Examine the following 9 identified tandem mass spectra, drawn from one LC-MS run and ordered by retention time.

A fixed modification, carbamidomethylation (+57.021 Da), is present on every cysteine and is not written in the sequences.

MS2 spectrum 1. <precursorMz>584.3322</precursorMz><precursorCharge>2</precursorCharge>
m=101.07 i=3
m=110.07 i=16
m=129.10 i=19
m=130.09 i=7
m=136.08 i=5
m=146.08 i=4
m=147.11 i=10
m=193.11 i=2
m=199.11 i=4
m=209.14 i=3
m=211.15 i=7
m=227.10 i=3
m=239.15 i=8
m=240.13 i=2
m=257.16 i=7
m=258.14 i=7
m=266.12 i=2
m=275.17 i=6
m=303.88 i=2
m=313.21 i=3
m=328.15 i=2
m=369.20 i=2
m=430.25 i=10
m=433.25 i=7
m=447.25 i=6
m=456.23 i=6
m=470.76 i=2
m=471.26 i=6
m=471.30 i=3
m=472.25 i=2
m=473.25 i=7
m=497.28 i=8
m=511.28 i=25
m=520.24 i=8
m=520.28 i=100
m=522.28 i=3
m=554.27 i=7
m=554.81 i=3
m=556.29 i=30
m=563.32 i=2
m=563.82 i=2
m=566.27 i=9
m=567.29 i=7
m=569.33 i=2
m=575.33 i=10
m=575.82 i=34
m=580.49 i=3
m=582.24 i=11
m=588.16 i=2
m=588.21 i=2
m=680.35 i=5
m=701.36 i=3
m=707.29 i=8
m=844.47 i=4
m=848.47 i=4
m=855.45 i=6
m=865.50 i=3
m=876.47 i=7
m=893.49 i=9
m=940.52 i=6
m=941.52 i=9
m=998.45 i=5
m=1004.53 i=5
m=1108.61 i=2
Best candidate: RRPEASPVQK [0.90]
Modifications: none | Molecular formula: C49H86N18O15 | Mass error: -1.8 ppm | Bonds covered: 4 of 9 | Protein match: MAP7 domain-containing protein 1 (MAP7D1, Q3KQU3) | Stretches of unproven order: P3-S6, P7-V8
Identified fragments:
101.07,imm. Q
129.10,y1-H2O
130.09,y1-NH3
147.11,y1
257.16,y2-H2O
258.14,y2-NH3
275.17,y2
313.21,b2
447.25,b8²⁺
471.30,y4
497.28,y9-H2O²⁺
511.28,b9²⁺
522.28,b4-NH3
575.33,precursor-H2O²⁺
575.82,precursor-NH3²⁺
680.35,b6-NH3
855.45,y8
865.50,a8
876.47,b8-NH3
893.49,b8
1004.53,b9-NH3

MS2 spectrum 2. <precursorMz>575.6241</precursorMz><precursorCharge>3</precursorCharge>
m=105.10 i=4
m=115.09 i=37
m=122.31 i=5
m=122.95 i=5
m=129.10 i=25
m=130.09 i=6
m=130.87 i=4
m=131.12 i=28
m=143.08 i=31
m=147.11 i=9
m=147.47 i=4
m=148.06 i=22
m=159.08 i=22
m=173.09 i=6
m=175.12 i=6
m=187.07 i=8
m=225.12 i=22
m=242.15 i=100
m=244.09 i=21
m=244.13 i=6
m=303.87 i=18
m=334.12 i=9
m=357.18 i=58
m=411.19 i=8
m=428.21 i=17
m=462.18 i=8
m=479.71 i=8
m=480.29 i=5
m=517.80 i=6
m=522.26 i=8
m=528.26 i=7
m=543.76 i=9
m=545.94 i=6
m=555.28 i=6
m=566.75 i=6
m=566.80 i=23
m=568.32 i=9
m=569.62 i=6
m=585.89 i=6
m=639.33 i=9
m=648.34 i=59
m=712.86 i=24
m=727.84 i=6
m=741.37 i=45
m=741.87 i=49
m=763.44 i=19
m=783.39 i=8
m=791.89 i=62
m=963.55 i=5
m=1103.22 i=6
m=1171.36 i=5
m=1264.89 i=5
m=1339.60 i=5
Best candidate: AATGECTATVGKRSSTK [0.99]
Modifications: only the fixed ones | Molecular formula: C68H121N23O27S | Mass error: -1.1 ppm | Bonds covered: 9 of 16 | Protein match: Kininogen-1 (KNG1, P01042) | Stretches of unproven order: T9-V10, G11-T16
Identified fragments:
115.09,a2
129.10,y1-H2O
130.09,y1-NH3
143.08,b2
147.11,y1
244.13,b3
517.80,y10²⁺
528.26,y15³⁺
568.32,y11²⁺
569.62,precursor-H2O³⁺
639.33,y12-H2O²⁺
648.34,y12²⁺
712.86,y13²⁺
741.37,y14²⁺
741.87,y14²⁺ M+1
763.44,y7
783.39,y15-NH3²⁺
791.89,y15²⁺
963.55,y9

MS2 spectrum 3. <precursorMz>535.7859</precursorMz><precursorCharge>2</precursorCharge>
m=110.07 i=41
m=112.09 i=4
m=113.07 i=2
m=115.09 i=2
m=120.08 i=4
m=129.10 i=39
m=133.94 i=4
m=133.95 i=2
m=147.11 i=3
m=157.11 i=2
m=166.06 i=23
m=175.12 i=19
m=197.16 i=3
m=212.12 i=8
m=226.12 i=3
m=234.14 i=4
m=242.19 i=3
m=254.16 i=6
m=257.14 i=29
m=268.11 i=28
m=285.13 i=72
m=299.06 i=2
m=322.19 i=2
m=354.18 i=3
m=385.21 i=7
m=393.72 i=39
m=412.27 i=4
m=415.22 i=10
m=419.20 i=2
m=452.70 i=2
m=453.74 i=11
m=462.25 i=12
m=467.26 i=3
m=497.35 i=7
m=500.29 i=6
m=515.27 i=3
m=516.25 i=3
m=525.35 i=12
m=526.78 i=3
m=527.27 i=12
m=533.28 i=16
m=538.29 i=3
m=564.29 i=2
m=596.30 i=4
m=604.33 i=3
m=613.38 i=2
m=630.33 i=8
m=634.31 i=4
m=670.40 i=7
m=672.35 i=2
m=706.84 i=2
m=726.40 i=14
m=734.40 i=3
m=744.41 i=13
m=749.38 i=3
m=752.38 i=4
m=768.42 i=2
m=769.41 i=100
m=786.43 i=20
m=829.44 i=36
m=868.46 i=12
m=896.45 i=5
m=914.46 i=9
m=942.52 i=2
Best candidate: FHPRPNFR [0.98]
Modifications: none | Molecular formula: C50H71N17O10 | Mass error: +0.2 ppm | Bonds covered: 5 of 7 | Protein match: Filamin-C (FLNC, Q14315) | Stretches of unproven order: P3-R4, P5-N6
Identified fragments:
110.07,imm. H
112.09,imm. R-NH3
120.08,imm. F
157.11,y1-H2O
175.12,y1
254.16,internal-PR
257.14,a2
285.13,b2
322.19,y2
385.21,y6-NH3²⁺
393.72,y6²⁺
419.20,y3-NH3
453.74,y7-NH3²⁺
462.25,y7²⁺
515.27,y4-H2O
516.25,y4-NH3
526.78,precursor-H2O²⁺
527.27,precursor-NH3²⁺
533.28,y4
538.29,b4
672.35,y5-NH3
749.38,b6
769.41,y6-NH3
786.43,y6
868.46,a7
896.45,b7

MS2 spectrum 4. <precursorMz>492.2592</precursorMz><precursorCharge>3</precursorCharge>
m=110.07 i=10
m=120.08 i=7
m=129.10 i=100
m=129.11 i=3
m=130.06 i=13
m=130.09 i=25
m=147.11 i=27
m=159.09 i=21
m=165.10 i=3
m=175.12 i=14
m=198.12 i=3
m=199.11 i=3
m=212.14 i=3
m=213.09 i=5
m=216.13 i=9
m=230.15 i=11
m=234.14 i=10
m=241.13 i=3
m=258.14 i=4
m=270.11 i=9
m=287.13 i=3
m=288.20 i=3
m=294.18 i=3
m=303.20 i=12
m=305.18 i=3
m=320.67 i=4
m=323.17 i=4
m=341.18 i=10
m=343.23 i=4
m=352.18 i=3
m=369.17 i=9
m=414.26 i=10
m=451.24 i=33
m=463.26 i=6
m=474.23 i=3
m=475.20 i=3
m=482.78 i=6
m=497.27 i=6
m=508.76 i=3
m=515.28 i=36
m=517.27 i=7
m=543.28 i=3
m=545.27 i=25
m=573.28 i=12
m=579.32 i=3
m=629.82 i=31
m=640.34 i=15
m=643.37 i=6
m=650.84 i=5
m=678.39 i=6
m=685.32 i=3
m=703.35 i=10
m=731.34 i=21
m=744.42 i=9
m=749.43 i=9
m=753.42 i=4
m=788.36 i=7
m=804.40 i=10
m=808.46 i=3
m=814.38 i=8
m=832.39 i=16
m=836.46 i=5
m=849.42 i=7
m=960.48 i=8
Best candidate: TRESAWTKPDGVK [0.99]
Modifications: none | Molecular formula: C64H103N19O21 | Mass error: -1.2 ppm | Bonds covered: 7 of 12 | Protein match: Transcription elongation regulator 1 (TCERG1, O14776) | Stretches of unproven order: T1-S4, P9-D10, G11-V12
Identified fragments:
129.10,y1-H2O
130.09,y1-NH3
147.11,y1
159.09,imm. W
241.13,b2-NH3
258.14,y5²⁺
270.11,internal-PDG
303.20,y3
341.18,internal-KPD
369.17,internal-PDGV
474.23,b4
497.27,y5-H2O
515.28,y5
517.27,a5
545.27,b5
643.37,y6
703.35,a6
731.34,b6
744.42,y7
804.40,a7
814.38,b7-H2O
832.39,b7
960.48,b8

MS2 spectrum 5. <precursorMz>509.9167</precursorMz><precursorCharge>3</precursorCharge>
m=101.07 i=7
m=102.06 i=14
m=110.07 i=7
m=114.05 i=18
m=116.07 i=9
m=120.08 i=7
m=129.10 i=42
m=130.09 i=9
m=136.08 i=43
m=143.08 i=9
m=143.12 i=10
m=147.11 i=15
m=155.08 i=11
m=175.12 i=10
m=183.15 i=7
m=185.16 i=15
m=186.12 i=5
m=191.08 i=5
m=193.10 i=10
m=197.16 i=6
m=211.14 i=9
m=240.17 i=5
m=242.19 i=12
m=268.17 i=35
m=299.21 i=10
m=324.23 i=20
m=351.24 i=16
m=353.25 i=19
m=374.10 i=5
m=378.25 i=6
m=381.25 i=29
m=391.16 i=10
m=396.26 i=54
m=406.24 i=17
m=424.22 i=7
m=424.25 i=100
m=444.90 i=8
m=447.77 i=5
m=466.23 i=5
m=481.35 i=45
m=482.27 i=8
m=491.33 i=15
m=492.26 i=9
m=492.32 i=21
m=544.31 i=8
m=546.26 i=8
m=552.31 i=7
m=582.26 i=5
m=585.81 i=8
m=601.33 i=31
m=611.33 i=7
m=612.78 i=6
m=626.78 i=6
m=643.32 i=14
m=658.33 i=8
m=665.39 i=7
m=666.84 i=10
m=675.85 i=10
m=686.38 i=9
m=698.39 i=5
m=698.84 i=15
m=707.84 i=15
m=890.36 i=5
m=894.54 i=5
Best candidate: (ac)-AEDM(ox)ETKIKNYK [0.99]
Modifications: acetylation on the N-terminus and oxidation on M4 | Molecular formula: C65H106N16O24S | Mass error: -0.3 ppm | Bonds covered: 8 of 11 | Protein match: Cytochrome c oxidase subunit 6B1 (COX6B1, P14854) | Stretches of unproven order: M4-E5, T6-K7, N10-Y11
Identified fragments:
102.06,imm. E
114.05,b1
129.10,y1-H2O
130.09,y1-NH3
136.08,imm. Y
147.11,y1
424.22,y3
447.77,y7²⁺
552.31,y4
585.81,y9²⁺
611.33,y10-CH4SO²⁺
643.32,y10²⁺
665.39,y5
675.85,y11-CH4SO²⁺
698.84,y11-H2O²⁺
707.84,y11²⁺
894.54,y7

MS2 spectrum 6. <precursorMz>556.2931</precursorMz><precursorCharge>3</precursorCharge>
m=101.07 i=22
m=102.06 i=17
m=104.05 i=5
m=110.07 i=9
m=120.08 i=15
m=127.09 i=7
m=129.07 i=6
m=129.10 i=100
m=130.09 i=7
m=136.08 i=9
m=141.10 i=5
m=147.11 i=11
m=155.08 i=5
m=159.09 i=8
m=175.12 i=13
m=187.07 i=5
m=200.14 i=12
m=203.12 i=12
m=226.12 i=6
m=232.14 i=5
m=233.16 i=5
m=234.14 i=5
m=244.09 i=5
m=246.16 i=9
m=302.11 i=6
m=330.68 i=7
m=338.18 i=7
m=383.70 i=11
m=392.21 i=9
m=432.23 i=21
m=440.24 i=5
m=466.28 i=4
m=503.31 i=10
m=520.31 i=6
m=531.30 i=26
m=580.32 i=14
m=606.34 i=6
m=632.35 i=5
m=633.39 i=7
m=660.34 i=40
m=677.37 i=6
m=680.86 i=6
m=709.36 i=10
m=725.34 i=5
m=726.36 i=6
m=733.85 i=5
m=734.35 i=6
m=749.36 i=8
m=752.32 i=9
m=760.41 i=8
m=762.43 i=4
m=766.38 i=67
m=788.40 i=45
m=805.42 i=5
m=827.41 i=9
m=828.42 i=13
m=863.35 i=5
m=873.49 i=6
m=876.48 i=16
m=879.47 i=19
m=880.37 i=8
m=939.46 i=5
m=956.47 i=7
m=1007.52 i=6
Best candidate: RFQVEQIGENKYR [0.99]
Modifications: none | Molecular formula: C73H115N23O22 | Mass error: -0.7 ppm | Bonds covered: 10 of 12 | Protein match: Microtubule-actin cross-linking factor 1, isoforms 6/7 (MACF1, O94854) | Stretches of unproven order: R1-Q3
Identified fragments:
101.07,imm. Q
102.06,imm. E
120.08,imm. F
136.08,imm. Y
175.12,y1
187.07,internal-GE
244.09,internal-EN
330.68,b5²⁺
338.18,y2
383.70,y6²⁺
432.23,b3
440.24,y7²⁺
466.28,y3
503.31,a4
531.30,b4
580.32,y4
632.35,a5
660.34,b5
709.36,y5
749.36,y6-NH3
760.41,a6
766.38,y6
788.40,b6
879.47,y7
1007.52,y8

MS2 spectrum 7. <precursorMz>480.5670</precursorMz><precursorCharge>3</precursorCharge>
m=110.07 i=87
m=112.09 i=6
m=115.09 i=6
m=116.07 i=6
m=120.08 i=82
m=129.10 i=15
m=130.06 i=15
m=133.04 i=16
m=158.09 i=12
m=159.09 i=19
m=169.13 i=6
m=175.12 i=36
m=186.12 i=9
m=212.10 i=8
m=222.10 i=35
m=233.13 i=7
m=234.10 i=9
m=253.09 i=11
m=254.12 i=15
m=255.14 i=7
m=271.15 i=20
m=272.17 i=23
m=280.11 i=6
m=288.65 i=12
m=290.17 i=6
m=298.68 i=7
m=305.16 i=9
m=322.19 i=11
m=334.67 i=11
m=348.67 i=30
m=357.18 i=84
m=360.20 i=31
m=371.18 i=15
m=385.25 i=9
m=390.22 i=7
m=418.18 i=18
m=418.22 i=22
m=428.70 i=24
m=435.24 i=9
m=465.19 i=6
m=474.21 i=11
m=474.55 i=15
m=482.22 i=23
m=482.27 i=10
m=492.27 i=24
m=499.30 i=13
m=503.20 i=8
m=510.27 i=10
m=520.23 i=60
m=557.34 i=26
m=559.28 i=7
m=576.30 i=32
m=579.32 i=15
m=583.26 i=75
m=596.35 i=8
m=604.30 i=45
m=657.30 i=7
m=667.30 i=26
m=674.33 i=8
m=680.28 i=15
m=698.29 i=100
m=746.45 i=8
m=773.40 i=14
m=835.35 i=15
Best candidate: SKICANVFCGAGR [0.90]
Modifications: only the fixed ones | Molecular formula: C59H98N20O18S2 | Mass error: -1.2 ppm | Bonds covered: 5 of 12 | Protein match: Follistatin-related protein 1 (FSTL1, Q12841) | Stretches of unproven order: S1-N6, G10-G12
Identified fragments:
112.09,imm. R-NH3
120.08,imm. F
133.04,imm. C(cam)
158.09,y1-NH3
175.12,y1
360.20,y4
503.20,y5-NH3
520.23,y5
657.30,b6-NH3
667.30,y6
674.33,b6
773.40,b7
Probable co-eluting peptide: NRFWHDTCFR/3 at m/z 480.22, with b2 271.15, y2 322.19, b3 418.22, y3 482.22, y4 583.26, b4 604.30, y5 698.29, y6 835.35

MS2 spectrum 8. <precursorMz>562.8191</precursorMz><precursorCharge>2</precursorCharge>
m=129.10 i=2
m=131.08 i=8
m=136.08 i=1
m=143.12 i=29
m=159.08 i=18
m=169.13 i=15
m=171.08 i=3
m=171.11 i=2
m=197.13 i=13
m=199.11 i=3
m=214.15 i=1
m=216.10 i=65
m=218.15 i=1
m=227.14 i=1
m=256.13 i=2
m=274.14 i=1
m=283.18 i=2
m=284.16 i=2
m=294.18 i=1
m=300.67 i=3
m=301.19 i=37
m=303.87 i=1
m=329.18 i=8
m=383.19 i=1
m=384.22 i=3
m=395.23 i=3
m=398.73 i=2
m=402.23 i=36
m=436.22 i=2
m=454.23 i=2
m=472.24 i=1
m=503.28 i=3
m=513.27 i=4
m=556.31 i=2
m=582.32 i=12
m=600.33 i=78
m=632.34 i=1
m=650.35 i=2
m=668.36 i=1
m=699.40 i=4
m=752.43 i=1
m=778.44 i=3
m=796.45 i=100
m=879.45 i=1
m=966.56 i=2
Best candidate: SAGIPVPTPSAK [0.99]
Modifications: none | Molecular formula: C50H85N13O16 | Mass error: -0.1 ppm | Bonds covered: 8 of 11 | Protein match: Nascent polypeptide-associated complex subunit alpha, muscle-specific form (NACA, E9PAV3) | Stretches of unproven order: S1-A2, P9-S10, A11-K12
Identified fragments:
129.10,y1-H2O
131.08,a2
143.12,internal-GI-CO
159.08,b2
169.13,internal-PV-CO
171.11,internal-GI
197.13,internal-PV
199.11,internal-PT
216.10,b3
218.15,y2
256.13,internal-PSA
294.18,internal-PVP
300.67,y6²⁺
301.19,a4
329.18,b4
383.19,internal-PTPS
384.22,y4-H2O
395.23,internal-PVPT
398.73,y8²⁺
402.23,y4
454.23,internal-PTPSA
503.28,y5
582.32,y6-H2O
600.33,y6
699.40,y7
778.44,y8-H2O
796.45,y8
966.56,y10

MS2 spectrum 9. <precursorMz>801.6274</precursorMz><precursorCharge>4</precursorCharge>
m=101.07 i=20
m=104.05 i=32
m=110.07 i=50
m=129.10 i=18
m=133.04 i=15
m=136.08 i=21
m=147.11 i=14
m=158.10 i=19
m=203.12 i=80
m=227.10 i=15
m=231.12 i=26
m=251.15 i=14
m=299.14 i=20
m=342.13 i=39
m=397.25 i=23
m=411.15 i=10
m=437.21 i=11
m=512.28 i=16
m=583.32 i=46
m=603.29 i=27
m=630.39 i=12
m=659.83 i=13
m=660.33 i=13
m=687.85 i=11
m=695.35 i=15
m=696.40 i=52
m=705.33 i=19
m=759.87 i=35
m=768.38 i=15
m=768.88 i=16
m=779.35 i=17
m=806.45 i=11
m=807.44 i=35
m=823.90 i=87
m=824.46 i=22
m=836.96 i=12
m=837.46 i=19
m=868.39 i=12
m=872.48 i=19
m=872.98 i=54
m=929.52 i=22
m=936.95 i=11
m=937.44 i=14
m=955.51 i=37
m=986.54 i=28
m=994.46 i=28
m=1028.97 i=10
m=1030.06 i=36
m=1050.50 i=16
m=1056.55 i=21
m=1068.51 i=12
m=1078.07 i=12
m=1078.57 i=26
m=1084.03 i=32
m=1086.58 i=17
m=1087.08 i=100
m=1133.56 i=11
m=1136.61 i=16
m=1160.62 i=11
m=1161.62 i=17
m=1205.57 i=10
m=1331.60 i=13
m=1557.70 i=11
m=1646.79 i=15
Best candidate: YYQHLYSIHLAEQPEDCTMQLADHIK [0.99]
Modifications: only the fixed ones | Molecular formula: C142H211N37O44S2 | Mass error: -1.5 ppm | Bonds covered: 18 of 25 | Protein match: Dynactin subunit 1 (DCTN1, Q14203) | Stretches of unproven order: Y1-L5, S7-I8, P14-E15, H24-I25
Identified fragments:
101.07,imm. Q
104.05,imm. M
110.07,imm. H
129.10,y1-H2O
133.04,imm. C(cam)
136.08,imm. Y
147.11,y1
227.10,internal-PE
251.15,internal-HL
299.14,a2
342.13,internal-PED
397.25,y3
437.21,internal-LADH
512.28,y4
583.32,y5
603.29,b9²⁺
659.83,b10²⁺
660.33,b10²⁺ M+1
695.35,b11²⁺
696.40,y6
705.33,b5
759.87,b12²⁺
779.35,y13²⁺
806.45,y7-H2O
807.44,y7-NH3
823.90,b13²⁺
824.46,y7
868.39,b6
936.95,b15²⁺
955.51,y8
994.46,b16²⁺
1050.50,b8-H2O
1056.55,y9
1068.51,b8
1205.57,b9
1331.60,y11
1557.70,y13
1646.79,b13

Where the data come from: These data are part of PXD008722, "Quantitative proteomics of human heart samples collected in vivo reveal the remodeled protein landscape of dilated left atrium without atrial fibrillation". Source species: Homo sapiens. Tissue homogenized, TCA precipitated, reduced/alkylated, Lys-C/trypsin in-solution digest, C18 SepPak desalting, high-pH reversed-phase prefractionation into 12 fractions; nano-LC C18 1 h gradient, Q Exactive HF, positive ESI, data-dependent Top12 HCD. Enzymatic digestion was performed using trypsin. Peptides were fragmented with HCD.